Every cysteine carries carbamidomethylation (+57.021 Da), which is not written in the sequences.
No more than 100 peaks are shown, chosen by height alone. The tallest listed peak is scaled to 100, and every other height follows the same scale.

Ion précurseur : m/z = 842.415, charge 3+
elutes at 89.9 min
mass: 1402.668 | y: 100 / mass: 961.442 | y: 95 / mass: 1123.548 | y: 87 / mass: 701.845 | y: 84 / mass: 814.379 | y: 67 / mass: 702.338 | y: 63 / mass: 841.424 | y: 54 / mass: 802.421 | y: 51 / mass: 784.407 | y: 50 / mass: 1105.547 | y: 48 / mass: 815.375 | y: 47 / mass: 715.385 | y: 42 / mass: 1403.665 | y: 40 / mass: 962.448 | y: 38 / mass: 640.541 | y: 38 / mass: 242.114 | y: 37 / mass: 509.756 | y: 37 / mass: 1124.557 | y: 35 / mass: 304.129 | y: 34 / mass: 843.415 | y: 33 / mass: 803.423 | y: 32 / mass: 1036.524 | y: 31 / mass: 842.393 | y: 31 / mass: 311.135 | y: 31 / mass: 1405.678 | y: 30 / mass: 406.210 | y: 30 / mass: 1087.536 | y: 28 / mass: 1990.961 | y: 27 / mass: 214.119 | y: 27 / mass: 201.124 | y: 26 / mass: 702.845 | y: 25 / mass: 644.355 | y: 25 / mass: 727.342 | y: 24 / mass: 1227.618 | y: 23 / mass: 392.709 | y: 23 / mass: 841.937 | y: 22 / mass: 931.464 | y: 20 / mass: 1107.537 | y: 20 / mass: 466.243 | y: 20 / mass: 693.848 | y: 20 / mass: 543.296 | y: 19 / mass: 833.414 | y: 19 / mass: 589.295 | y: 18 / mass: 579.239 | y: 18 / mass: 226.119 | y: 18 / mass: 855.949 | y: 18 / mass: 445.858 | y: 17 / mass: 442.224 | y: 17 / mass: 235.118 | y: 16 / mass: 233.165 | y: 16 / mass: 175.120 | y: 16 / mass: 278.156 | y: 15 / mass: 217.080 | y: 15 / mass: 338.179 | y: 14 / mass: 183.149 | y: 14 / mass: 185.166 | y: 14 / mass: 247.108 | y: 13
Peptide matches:
1. HPQPLAASFSSPGSSLFSSFSGAMK: strong
Modifications: none
Calculated mass: 2524.2057 Da
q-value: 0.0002
Protein: Synapsin-3 (Syn3, Q8JZP2)
Neutral mass: 2524.223 Da
Residues the ladder does not order: H1-P2, Q3-A6, F9-S10, P12-L16, S19-S21, G22-A23, M24-K25
Interpreted peaks:
1402.668,y(14)
961.442,y(9)
1123.548,b(11)
701.845,y(14)++
814.379,y(8)
802.421,b(8)
784.407,b(8)-H2O
1105.547,b(11)-H2O
815.375,y(8) M+1
715.385,b(7)
1403.665,y(14) M+1
962.448,y(9) M+1
242.114,SPG internal
509.756,b(10)-H2O++
1124.557,b(11) M+1
803.423,b(8) M+1
1036.524,b(10)
406.210,y(4)
201.124,SL internal
644.355,b(6)
727.342,y(7)
392.709,b(8)-H2O++
931.464,b(9)-H2O
466.243,b(9)-H2O++
589.295,PGSSLF internal
226.119,PQ internal
442.224,b(4)-H2O
235.118,b(2)
278.156,y(2)

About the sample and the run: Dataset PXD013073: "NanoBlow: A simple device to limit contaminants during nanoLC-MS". The origin of the sample is Mus musculus. Recorded for this sample: material: brain tryptic digest; dose: 100 ng peptide injected. The proteins were cleaved with trypsin. Instrument and fragmentation method: Q Exactive, HCD.